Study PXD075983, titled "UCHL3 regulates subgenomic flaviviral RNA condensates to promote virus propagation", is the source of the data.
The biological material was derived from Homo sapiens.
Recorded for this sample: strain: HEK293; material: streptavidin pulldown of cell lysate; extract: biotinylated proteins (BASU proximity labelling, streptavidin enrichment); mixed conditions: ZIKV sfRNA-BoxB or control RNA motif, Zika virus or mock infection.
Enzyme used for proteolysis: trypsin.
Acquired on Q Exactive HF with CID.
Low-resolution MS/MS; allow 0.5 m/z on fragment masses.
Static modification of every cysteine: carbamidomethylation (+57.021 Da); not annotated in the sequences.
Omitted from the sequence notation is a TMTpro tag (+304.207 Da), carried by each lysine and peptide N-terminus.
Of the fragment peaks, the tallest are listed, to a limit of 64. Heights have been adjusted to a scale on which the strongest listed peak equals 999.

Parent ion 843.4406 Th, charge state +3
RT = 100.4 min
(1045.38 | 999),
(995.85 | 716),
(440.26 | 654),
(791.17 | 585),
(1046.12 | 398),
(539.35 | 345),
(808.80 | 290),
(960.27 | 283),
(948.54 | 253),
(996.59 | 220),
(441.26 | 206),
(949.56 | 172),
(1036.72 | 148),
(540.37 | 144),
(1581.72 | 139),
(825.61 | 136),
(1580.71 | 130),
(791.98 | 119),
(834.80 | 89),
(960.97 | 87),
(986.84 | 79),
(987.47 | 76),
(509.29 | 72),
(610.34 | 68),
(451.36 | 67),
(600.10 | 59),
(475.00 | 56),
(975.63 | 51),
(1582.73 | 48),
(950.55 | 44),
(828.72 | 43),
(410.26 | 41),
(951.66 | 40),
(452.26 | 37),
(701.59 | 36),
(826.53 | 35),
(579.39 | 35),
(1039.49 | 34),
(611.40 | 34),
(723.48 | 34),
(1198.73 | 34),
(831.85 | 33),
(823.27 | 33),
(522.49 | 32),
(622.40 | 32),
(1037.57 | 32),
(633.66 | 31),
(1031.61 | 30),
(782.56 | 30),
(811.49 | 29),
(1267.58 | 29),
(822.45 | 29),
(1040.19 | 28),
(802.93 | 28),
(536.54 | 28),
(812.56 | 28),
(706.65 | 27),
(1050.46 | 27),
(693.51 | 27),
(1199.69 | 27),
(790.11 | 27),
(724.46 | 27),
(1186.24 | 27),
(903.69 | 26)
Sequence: M(+15.99)VAADNQDTSNLPQLAVPAPR
Estimated probability: 99%
Other candidates: none close
Mods: oxidation on M1 | Formula: C101[13C]7H179N29[15N]2O36S | Calculated mass: 2527.3025 Da | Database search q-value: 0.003 | Protein's organism: Homo sapiens | Observed mass: 2527.300 Da
Fragment matches:
440.26,y4
441.26,y4+i
539.35,y5
540.37,y5+i
610.34,y6
611.40,y6+i
622.40,b3
693.51,b4
723.48,y7
791.17,b12²⁺
948.54,y9
949.56,y9+i
960.27,b15²⁺
995.85,b16²⁺
1045.38,b17²⁺
1050.46,b7
1580.71,b12
1581.72,b12+i